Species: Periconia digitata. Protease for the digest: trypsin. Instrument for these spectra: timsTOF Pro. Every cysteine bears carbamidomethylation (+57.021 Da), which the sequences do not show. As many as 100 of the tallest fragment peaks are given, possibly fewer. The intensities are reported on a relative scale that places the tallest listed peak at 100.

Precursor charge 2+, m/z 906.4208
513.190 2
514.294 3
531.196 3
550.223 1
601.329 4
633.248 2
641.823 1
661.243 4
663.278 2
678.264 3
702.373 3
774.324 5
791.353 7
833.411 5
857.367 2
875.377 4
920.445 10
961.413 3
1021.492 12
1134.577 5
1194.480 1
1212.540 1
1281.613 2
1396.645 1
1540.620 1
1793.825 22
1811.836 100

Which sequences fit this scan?
- QTDADFLTSMTSPLER, 99%

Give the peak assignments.
ion	m/z
b5-H2O	513.190
y4	514.294
b5	531.196
y5	601.329
b6-NH3	661.243
b6	678.264
y6	702.373
b7-NH3	774.324
b7	791.353
y7	833.411
b8-NH3	875.377
y8	920.445
b9-H2O	961.413
y9	1021.492
y10	1134.577
b11-NH3	1194.480
precursor	1811.836

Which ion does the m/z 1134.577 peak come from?
m/z 1134.577 represents y10, namely the last 10 residues (LTSMTSPLER), charge 1+.

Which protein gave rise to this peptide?
ABC transporter domain-containing protein (PDIGIT_LOCUS3732, A0A9W4U8C4), residues 433 to 448.